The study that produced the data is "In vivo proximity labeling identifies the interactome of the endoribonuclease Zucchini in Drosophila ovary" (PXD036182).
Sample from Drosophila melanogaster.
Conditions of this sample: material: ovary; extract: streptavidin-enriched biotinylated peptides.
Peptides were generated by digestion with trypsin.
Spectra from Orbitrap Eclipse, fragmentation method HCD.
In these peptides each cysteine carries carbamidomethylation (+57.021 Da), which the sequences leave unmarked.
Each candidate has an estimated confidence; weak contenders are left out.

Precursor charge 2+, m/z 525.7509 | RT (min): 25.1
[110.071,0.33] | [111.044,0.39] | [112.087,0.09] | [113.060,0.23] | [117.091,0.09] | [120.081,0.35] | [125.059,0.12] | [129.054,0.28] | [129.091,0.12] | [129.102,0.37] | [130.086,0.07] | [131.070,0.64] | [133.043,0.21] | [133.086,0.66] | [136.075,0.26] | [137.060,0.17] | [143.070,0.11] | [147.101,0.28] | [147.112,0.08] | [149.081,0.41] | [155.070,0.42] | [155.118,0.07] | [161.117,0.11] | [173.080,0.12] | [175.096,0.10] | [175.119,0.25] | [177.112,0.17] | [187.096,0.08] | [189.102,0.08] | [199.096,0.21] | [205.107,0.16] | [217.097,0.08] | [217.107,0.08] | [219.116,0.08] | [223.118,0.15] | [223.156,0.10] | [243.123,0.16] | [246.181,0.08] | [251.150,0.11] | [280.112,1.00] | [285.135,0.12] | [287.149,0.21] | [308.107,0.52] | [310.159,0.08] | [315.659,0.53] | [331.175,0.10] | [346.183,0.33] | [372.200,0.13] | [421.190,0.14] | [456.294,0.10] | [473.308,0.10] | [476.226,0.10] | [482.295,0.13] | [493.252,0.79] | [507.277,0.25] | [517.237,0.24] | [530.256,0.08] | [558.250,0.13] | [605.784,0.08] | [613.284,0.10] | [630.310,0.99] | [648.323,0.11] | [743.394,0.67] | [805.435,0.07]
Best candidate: CFLHFGNR
Probability correct: 0.99
Modified residues: only the fixed ones; Elemental formula: C47H67N15O11S; Monoisotopic mass: 1049.4865 Da; Matched intensity: 49%; Backbone bonds with an ion: 5 of 7; From protein: LD30155p (lost, Q9VN21); Location: 422-429; Taxon: Drosophila melanogaster; Neutral mass: 1049.487 Da; Order not shown by the fragments: C1-F2, G6-N7
Explained peaks:
[110.071,0.33] H immonium | [111.044,0.39] n/a | [112.087,0.09] R-NH3 immonium | [113.060,0.23] n/a | [117.091,0.09] n/a | [120.081,0.35] F immonium | [125.059,0.12] n/a | [129.054,0.28] n/a | [129.091,0.12] n/a | [129.102,0.37] n/a | [130.086,0.07] n/a | [131.070,0.64] n/a | [133.043,0.21] a(1) | [133.086,0.66] n/a | [136.075,0.26] n/a | [137.060,0.17] n/a | [143.070,0.11] n/a | [147.101,0.28] n/a | [147.112,0.08] n/a | [149.081,0.41] n/a | [155.070,0.42] n/a | [155.118,0.07] n/a | [161.117,0.11] n/a | [173.080,0.12] n/a | [175.096,0.10] n/a | [175.119,0.25] y(1) | [177.112,0.17] n/a | [187.096,0.08] n/a | [189.102,0.08] n/a | [199.096,0.21] n/a | [205.107,0.16] n/a | [217.097,0.08] n/a | [217.107,0.08] n/a | [219.116,0.08] n/a | [223.118,0.15] n/a | [223.156,0.10] LH-CO internal | [243.123,0.16] n/a | [246.181,0.08] n/a | [251.150,0.11] LH internal | [280.112,1.00] a(2) | [285.135,0.12] HF internal | [287.149,0.21] n/a | [308.107,0.52] b(2) | [310.159,0.08] n/a | [315.659,0.53] y(5)++ | [331.175,0.10] n/a | [346.183,0.33] y(3) | [372.200,0.13] y(6)++ | [421.190,0.14] b(3) | [456.294,0.10] n/a | [473.308,0.10] n/a | [476.226,0.10] y(4)-NH3 | [482.295,0.13] n/a | [493.252,0.79] y(4) | [507.277,0.25] n/a | [517.237,0.24] parent-NH3++ | [530.256,0.08] a(4) | [558.250,0.13] b(4) | [605.784,0.08] n/a | [613.284,0.10] y(5)-NH3 | [630.310,0.99] y(5) | [648.323,0.11] n/a | [743.394,0.67] y(6) | [805.435,0.07] n/a